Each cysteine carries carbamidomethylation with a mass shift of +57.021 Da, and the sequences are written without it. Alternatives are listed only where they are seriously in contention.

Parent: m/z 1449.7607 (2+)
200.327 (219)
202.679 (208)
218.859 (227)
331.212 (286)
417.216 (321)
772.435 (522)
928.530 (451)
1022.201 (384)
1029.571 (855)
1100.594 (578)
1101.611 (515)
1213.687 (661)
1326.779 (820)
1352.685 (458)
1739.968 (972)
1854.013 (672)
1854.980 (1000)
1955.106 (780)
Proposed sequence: SGSNVSQGDITIQDAVLLATGVNIDVVGR (90%)
Intensity explained: 52%
Backbone bonds with an ion: 8 of 28
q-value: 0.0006
Residues whose order the peaks leave open: S1-I12, Q13-V16, G21-V22, N23-V26, V27-R29
Annotated peaks:
y3 331.212
y7 772.435
y9 928.530
y10 1029.571
y11 1100.594
y12 1213.687
y13 1326.779
y17 1739.968

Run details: The protein sample was treated with trypsin for digestion. The method of fragmentation was HCD.